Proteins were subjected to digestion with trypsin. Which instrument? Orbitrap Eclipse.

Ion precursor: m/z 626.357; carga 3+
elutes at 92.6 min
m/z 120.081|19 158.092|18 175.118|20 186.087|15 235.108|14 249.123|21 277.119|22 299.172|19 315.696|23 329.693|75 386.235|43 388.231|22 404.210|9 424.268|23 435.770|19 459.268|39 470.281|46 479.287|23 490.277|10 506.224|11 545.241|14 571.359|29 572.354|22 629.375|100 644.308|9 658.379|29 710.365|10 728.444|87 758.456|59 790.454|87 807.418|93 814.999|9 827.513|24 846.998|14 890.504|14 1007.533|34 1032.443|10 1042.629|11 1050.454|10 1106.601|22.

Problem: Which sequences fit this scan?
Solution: RPAVPHLVSLPGYPFAR [very high, 99%]

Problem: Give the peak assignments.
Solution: y1 at 175.118, y4 at 490.277, y6 at 710.365, y7 at 807.418, y7^2 at 404.210, y9 at 1007.533, y10 at 1106.601, b4 at 424.268, b6 at 658.379, b6^2 at 329.693, b7^2 at 386.235, b8^2 at 435.770, b9^2 at 479.287, y1-17 at 158.092, b9-18^2 at 470.281, Imm-F at 120.081
Looks chimeric with: FEAGTPMTSQVVGLAAAAR (3+), giving b2 at 277.119, y4 at 388.231, y5 at 459.268, b5 at 506.224, y6 at 572.354, y7 at 629.375, y8 at 728.444, y9 at 827.513, b10 at 1050.454